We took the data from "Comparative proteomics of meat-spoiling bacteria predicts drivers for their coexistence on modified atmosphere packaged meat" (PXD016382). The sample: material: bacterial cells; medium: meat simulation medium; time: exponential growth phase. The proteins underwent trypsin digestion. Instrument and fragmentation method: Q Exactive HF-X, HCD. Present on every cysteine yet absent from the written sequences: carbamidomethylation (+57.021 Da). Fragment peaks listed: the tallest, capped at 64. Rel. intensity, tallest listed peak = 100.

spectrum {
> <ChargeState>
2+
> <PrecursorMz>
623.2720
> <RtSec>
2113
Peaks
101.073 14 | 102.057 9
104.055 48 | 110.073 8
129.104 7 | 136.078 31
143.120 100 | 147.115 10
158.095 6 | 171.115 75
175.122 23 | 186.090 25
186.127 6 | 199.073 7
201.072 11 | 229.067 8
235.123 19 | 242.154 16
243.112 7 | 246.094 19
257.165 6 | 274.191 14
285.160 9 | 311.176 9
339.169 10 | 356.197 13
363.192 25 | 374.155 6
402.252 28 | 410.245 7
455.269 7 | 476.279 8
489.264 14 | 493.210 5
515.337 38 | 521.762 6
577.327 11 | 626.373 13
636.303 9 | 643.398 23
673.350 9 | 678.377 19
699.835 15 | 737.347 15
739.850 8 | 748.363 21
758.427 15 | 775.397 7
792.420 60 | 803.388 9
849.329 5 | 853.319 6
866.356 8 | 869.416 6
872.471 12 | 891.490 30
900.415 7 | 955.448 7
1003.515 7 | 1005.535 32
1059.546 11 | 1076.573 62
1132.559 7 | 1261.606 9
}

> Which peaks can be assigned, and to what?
{"102.057": "a1", "104.055": "Imm-M", "136.078": "Imm-Y", "158.095": "y1-NH3", "175.122": "y1", "199.073": "b2-H2O", "489.264": "y4", "636.303": "y5", "673.350": "y6-CH4SO", "737.347": "y6", "900.415": "y7"}

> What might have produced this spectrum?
{"ESEYTM(+15.99)GAWR": "99%"}
Probable second peptide in the scan: AVANVNTTISEK (2+, m/z 623.84): y1 147.115, b2 171.115, b3 242.154, b4 356.197, y3 363.192, b5 455.269, y4 476.279, y5 577.327, y6 678.377, y7 792.420, y8 891.490, y9 1005.535, y10 1076.573